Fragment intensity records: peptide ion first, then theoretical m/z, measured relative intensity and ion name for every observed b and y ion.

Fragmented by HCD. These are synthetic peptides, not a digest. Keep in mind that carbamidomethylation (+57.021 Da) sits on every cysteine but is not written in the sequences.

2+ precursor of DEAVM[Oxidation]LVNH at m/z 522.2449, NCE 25
156.077 49 y1
245.077 100 b2
270.120 27 y2
315.157 10 y5 2+
316.114 97 b3
364.692 18 y6 2+
369.188 24 y3
400.210 19 y7 2+
415.182 19 b4
482.272 27 y4
562.218 9 b5
629.308 97 y5
675.302 7 b6
728.376 61 y6
799.413 64 y7
888.413 7 b8

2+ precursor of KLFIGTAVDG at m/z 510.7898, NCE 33
191.066 100 y2
242.186 6 b2
290.135 8 y3
330.708 2 b6 2+
366.226 2 b7 2+
389.255 11 b3
473.274 2 b9 2+
502.339 15 b4
519.241 2 y6
559.360 6 b5
632.325 2 y7
660.408 14 b6
731.445 54 b7
830.513 19 b8
945.540 1 b9

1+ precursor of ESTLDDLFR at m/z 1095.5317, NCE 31
175.119 44 y1
318.130 6 b3
322.187 8 y2
435.271 100 y3
550.298 85 y4
661.268 13 b6
665.325 7 y5
774.352 8 b7
966.489 14 y8

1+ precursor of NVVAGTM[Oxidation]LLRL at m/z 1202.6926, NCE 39
214.119 100 b2
288.203 17 y2
313.187 72 b3
384.224 13 b4
401.287 17 y3
441.246 10 b5
514.371 25 y4
542.293 9 b6

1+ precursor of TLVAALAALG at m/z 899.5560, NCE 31
215.139 27 b2
314.207 27 b3
385.245 40 b4
456.282 100 b5
569.366 82 b6
640.403 80 b7
711.440 53 b8

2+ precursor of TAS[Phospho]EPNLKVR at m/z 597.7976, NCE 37
173.092 11 b2
175.119 14 y1
274.187 7 y2
315.208 2 y5 2+
340.090 1 b3
363.735 31 y6 2+
402.282 9 y3
428.256 1 y7 2+
515.366 8 y4
629.409 15 y5
726.462 100 y6
855.505 17 y7

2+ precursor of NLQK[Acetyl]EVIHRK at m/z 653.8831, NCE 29
147.113 4 y1
228.134 39 b2
303.214 46 y2
356.193 33 b3
440.273 70 y3
476.290 15 y7 2+
526.298 21 b4
540.320 82 y8 2+
553.357 55 y4
580.830 51 b9 2+
596.862 55 y9 2+
652.425 45 y5
655.341 18 b5
754.409 23 b6
781.468 74 y6
867.493 10 b7
951.573 100 y7
1004.552 16 b8
1079.632 73 y8

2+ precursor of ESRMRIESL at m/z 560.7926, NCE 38
132.102 88 y1
217.082 13 b2
219.134 100 y2
330.666 25 b5 2+
373.183 10 b3
387.208 12 b6 2+
451.729 61 b7 2+
495.245 71 b8 2+
496.271 77 y8 2+
660.325 30 b5
748.402 36 y6

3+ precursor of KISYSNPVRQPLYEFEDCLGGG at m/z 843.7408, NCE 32
133.061 48 y2
190.082 46 y3
242.186 8 b2
303.166 19 y4
329.218 6 b3
463.197 6 y5
492.282 4 b4
523.293 10 b9 2+
579.314 5 b5
587.322 28 b10 2+
635.849 7 b11 2+
692.391 58 b12 2+
773.922 55 b13 2+
790.409 3 b7
838.444 100 b14 2+
889.478 4 b8
911.978 39 b15 2+
976.499 25 b16 2+
1034.013 46 b17 2+
1045.579 7 b9
1114.028 18 b18 2+
1170.570 3 b19 2+
1173.637 10 b10